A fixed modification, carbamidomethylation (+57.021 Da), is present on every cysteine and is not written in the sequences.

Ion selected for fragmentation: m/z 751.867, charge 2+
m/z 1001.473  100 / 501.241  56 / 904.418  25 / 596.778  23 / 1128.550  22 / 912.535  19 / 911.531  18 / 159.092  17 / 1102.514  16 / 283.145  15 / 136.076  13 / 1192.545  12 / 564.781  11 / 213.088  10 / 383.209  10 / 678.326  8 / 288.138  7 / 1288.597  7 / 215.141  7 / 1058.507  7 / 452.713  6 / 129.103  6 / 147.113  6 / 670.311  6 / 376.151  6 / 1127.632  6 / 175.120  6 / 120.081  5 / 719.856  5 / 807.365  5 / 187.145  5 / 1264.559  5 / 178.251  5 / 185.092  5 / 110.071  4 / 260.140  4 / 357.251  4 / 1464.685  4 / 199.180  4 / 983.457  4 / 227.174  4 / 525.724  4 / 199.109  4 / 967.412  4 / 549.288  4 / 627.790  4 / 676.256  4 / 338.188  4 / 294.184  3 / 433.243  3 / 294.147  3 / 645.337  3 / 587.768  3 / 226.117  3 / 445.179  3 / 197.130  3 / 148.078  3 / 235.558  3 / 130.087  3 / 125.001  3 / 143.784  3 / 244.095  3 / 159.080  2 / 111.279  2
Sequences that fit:
1) ITWTPPEESTWR - 99%
Modified residues: none
Monoisotopic mass: 1501.7201 Da
Intensity explained: 50%
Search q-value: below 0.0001
Source protein: Fibronectin type-III domain-containing protein (let-805, Q9UB28)
Observed mass: 1501.719 Da
Residues the ladder does not order: I1-T2, S9-W11
Fragment matches: 1001.473 [y8]; 501.241 [y8²⁺]; 904.418 [y7]; 159.092 [imm W]; 1102.514 [y9]; 383.209 [b3-H2O]; 678.326 [y5]; 288.138 [internal TW]; 1288.597 [y10]; 215.141 [b2]; 452.713 [y7²⁺]; 175.120 [y1]; 807.365 [y6]; 187.145 [a2]; 260.140 [internal TW-CO]; 983.457 [y8-H2O]; 199.109 [internal TP]; 549.288 [y4]; 197.130 [b2-H2O]

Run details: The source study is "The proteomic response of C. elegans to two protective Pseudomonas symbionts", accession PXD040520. Sampled organism(s): Caenorhabditis elegans. The digest was prepared with trypsin. The measurements used Orbitrap Fusion Lumos as the mass spectrometer and HCD for fragmentation.